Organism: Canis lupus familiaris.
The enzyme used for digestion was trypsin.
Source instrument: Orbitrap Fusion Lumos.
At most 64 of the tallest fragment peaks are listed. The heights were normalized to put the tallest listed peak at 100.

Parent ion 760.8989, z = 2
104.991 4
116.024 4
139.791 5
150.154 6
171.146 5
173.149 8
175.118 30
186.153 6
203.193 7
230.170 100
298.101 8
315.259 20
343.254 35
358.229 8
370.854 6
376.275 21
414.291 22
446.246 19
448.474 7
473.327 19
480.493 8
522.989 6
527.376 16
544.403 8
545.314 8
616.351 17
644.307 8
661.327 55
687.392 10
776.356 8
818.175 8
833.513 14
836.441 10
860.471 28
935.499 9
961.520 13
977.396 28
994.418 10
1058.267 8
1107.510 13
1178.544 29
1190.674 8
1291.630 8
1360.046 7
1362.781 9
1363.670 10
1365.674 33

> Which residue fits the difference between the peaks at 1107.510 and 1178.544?
The two peaks differ by 71.034; this matches alanine (A), residue mass 71.037.

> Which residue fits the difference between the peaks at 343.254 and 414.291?
Measured gap 71.037 versus residue mass 71.037: a match to alanine (A).

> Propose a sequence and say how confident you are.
{"[+229.1629]-LAIW[+31.9898]DTAGQER": "90%"}

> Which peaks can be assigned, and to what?
175.118 y1
661.327 y6
776.356 y7
994.418 y8
1107.510 y9
1178.544 y10
343.254 b1
414.291 b2
527.376 b3
860.471 b5
961.520 b6
977.396 y8-NH3
315.259 a1
230.170 intact tag

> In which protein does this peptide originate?
Ras-related protein Rab-21 (RAB21, P55745), residues 68 to 78 (not unique: other genes encoding it, 2).

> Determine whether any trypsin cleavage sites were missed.
It has none.